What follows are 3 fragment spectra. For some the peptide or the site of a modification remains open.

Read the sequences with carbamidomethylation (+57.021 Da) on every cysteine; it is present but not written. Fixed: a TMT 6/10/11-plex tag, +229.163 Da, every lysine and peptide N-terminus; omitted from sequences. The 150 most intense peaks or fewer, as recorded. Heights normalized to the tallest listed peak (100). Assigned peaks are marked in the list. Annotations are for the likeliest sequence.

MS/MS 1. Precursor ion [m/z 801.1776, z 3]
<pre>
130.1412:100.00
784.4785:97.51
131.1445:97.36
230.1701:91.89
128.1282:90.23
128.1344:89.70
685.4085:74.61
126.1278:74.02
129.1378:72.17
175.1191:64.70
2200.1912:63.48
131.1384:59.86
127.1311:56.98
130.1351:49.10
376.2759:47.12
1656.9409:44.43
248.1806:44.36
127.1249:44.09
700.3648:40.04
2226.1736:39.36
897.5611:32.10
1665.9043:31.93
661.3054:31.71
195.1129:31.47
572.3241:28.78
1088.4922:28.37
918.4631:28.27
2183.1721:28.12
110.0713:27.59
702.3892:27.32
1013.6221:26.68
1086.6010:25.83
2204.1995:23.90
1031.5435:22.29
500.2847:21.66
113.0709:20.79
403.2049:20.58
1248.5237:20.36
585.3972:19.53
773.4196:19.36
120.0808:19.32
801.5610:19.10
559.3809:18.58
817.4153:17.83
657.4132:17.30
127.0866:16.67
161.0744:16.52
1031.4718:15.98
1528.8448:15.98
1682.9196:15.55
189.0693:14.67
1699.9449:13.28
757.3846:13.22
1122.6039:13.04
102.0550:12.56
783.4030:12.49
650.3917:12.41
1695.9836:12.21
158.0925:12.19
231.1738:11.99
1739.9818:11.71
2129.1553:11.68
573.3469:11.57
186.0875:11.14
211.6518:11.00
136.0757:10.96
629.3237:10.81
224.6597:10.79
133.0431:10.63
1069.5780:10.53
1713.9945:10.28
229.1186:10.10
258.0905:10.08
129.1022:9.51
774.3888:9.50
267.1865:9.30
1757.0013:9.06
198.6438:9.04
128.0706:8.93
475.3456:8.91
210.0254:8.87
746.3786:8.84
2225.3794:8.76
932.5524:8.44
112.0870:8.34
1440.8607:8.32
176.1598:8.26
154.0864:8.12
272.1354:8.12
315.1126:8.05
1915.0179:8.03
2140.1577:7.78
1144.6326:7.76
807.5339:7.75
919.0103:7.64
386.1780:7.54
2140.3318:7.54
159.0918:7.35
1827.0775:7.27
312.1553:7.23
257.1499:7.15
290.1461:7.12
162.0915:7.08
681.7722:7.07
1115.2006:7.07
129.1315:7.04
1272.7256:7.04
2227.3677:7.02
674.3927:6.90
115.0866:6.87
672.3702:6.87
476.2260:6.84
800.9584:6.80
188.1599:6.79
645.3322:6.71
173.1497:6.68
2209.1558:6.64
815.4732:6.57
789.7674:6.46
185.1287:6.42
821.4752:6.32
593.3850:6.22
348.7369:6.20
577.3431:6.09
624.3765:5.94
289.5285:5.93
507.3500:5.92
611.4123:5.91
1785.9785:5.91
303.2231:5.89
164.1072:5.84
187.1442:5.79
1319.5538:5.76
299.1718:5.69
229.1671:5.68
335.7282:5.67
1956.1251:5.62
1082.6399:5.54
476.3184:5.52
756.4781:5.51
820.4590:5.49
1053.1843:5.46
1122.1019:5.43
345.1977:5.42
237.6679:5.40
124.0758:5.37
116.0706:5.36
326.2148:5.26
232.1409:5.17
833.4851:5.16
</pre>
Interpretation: no reliable match

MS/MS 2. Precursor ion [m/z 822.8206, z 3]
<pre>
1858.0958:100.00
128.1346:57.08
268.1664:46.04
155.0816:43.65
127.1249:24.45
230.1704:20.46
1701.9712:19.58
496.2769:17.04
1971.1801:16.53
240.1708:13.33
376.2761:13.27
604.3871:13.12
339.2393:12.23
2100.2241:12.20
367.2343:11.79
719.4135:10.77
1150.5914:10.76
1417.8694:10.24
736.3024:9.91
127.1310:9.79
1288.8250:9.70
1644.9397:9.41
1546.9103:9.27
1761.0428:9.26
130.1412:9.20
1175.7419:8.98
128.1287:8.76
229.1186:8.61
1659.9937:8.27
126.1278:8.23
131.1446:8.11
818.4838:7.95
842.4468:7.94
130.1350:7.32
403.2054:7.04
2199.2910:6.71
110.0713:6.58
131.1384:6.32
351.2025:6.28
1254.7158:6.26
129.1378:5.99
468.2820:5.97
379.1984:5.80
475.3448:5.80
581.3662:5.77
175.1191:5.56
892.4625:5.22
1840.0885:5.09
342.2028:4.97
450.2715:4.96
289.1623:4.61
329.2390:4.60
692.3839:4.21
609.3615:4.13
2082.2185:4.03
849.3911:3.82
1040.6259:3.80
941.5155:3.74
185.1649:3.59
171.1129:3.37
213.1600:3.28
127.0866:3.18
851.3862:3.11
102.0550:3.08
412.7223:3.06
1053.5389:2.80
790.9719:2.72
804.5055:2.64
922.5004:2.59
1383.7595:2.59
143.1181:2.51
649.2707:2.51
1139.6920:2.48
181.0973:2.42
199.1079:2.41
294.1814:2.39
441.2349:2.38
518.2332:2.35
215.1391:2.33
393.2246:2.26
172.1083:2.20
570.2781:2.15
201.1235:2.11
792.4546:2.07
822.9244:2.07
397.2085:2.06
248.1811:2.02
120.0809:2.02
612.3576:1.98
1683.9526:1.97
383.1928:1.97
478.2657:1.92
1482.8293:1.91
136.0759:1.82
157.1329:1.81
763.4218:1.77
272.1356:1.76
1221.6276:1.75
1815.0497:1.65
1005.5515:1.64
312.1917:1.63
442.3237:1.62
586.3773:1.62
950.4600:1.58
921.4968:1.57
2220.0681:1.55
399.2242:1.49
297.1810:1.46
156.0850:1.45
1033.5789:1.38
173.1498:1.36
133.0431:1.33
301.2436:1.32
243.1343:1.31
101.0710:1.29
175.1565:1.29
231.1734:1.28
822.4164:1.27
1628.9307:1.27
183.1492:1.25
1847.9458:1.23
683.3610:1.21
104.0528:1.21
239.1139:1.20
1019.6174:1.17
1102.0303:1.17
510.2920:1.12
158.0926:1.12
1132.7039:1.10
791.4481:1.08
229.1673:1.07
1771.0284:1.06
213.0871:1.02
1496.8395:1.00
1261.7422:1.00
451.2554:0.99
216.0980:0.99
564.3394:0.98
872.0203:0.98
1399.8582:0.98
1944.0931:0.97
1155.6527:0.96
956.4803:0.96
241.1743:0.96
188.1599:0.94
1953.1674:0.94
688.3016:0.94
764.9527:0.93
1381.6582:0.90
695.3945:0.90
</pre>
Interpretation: no confident match

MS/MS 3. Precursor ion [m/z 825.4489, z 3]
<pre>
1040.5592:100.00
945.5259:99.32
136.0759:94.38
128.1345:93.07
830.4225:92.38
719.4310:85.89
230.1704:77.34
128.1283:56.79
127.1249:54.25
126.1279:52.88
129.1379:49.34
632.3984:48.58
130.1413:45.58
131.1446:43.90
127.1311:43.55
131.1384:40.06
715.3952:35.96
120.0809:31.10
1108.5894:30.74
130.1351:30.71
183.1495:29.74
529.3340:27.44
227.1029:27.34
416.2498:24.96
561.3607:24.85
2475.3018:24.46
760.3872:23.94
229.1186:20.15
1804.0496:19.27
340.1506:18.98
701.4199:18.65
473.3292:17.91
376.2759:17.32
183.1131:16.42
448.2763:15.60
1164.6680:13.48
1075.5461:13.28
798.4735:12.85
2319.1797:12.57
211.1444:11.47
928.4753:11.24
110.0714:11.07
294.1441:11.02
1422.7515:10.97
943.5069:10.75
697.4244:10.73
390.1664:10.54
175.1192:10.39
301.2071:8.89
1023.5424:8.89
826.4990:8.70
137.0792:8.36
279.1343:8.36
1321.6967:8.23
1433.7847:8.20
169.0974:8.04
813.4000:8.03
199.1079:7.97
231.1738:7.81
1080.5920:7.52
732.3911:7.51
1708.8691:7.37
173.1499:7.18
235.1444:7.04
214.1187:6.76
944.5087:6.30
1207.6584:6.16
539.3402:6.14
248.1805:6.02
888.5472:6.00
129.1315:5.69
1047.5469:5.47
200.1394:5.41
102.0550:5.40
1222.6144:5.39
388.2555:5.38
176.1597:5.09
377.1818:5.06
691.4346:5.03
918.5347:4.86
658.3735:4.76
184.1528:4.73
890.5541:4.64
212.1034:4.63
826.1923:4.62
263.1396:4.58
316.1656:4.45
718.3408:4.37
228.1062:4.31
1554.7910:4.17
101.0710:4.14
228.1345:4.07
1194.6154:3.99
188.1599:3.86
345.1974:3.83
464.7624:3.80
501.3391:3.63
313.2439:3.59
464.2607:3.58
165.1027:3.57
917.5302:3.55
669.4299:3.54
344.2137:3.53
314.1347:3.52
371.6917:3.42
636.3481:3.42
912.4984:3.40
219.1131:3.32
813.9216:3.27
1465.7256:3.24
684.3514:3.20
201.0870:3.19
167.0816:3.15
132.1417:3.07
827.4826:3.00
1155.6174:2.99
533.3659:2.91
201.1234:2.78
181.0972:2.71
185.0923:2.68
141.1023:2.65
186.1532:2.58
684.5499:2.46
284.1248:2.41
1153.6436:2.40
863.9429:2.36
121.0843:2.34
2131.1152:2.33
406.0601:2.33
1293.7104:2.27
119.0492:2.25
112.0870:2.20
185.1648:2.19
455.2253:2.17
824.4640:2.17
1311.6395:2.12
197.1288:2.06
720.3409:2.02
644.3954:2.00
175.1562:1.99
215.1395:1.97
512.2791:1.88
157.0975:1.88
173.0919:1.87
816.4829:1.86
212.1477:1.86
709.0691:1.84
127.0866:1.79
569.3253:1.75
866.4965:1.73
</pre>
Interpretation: unassigned

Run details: The sample analysed here came from Homo sapiens. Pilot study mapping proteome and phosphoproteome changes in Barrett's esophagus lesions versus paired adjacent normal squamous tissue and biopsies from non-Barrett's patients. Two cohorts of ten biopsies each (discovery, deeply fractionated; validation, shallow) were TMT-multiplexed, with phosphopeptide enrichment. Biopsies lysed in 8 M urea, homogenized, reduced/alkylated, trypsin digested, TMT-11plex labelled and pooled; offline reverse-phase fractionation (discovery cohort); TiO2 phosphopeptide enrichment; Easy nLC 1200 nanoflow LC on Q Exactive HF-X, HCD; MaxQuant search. Digestion: trypsin. The spectra were recorded on Q Exactive HF-X. Fragment m/z values are singly charged equivalents where a charge could be assigned, and as recorded otherwise.